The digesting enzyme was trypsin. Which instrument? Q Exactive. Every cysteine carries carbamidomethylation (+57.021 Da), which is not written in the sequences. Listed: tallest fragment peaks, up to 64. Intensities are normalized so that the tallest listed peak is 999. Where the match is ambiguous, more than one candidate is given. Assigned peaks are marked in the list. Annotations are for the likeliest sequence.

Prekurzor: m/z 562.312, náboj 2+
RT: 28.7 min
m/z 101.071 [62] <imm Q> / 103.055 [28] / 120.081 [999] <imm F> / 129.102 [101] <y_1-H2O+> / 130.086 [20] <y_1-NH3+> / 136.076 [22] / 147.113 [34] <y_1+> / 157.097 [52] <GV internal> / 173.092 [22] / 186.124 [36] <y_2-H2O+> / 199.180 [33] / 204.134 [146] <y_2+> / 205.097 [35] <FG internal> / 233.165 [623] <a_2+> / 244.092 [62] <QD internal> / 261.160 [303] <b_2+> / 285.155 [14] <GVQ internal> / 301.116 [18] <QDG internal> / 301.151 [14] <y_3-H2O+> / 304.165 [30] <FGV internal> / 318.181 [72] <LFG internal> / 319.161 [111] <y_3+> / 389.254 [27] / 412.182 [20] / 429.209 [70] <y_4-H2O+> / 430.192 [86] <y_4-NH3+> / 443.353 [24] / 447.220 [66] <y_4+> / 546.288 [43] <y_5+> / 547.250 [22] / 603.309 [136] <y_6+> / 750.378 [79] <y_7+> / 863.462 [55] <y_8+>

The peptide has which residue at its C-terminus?
The residue is lysine (K).

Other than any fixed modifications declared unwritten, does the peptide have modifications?
Nope.

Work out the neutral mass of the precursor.
1122.609 Da; that is (m/z − 1.00728) times 2.

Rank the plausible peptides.
1. FLLFGVQDGK | secure

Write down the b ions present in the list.
b2.

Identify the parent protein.
Tenascin XB (Tnxb, A0A5F8MPH8), residues 1966 to 1975; the same sequence is also encoded elsewhere (other genes: 1).

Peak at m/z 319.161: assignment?
The peak at m/z 319.161 comes from y_3+, that is, the last 3 residues (DGK), charge 1+.